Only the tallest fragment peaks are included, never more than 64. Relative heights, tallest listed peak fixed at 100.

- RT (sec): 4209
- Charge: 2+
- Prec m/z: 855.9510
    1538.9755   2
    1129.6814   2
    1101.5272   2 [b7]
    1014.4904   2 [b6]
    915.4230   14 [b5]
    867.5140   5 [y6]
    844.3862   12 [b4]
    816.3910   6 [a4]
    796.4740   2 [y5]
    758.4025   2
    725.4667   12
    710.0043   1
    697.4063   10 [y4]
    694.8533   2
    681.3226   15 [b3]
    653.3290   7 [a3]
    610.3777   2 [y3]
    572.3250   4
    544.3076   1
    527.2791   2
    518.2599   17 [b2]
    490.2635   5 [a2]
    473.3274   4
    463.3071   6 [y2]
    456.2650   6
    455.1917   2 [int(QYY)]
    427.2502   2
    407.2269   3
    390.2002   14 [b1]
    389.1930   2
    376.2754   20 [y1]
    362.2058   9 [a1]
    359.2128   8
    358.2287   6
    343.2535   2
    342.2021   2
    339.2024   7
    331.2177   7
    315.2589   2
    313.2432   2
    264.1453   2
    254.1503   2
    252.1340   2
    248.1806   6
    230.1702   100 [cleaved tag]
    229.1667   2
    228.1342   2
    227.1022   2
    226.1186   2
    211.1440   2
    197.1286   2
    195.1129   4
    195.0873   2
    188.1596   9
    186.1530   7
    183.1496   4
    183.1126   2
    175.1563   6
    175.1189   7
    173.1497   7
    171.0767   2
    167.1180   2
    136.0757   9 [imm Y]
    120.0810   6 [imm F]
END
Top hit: (+229.16)-C(+57.02)QYYAVSFSK(+229.16) (99%)
Error: +1.3 ppm
Matched intensity: 63%
Bond coverage: 9 of 9
Protein's organism: Mus musculus
Neutral mass: 1709.887 Da
Order not fixed by the main ion series: none

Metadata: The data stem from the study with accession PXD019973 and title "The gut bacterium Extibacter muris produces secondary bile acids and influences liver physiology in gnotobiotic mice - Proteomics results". Sample origin: Mus musculus. Recorded for this sample: material: liver. The digest was prepared with trypsin. Instrument used: Q Exactive HF.